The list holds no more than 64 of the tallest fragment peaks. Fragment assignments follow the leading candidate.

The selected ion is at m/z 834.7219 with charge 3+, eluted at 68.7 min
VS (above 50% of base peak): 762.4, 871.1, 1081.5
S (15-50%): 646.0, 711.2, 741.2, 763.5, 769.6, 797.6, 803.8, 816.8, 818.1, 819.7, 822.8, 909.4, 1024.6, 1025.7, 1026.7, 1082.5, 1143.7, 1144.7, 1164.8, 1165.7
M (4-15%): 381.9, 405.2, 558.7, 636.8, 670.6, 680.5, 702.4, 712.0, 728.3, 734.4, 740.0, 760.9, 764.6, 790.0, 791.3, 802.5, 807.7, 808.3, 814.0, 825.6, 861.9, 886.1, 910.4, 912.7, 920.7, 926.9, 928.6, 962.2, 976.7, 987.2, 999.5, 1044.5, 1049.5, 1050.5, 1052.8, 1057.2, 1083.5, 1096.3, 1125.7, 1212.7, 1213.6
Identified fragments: 762.4 (y6); 871.1 (b15++); 1081.5 (y9); 763.5 (y6 iso1); 797.6 (b14++); 909.4 (y7); 646.0 (b11++); 1164.8 (b20++); 1143.7 (b10); 1082.5 (y9 iso1); 1024.6 (y8); 1144.7 (b10 iso1); 1025.7 (y8 iso1); 680.5 (y11++); 1049.5 (b18++); 987.2 (y16++); 740.0 (b13++); 910.4 (y7 iso1); 405.2 (y3); 1044.5 (b9)
Proposed peptide: ETGEIKEQEVFMGDFPLM[Oxidation]TER
Confidence: almost certain
Modifications: oxidation on M18; Elemental formula: C108H168N26O38S2; Bond coverage: 10 of 20; Protein: DNA-directed RNA polymerase subunit beta (rpoB, Q18CF1)

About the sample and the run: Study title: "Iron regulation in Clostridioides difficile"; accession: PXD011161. Sample organism: Clostridioides difficile 050-P50-2011. Experimental condition: material: cells (cytoplasmic proteome); genotype: wild type; treatment: low iron; dose: 0.2 µM iron; time: exponential growth phase; medium: Clostridium difficile minimal medium (CDMM). The protease used was trypsin. Spectra from LTQ Orbitrap Elite, fragmentation method CID. MS2 resolution: low (0.5 m/z tolerance).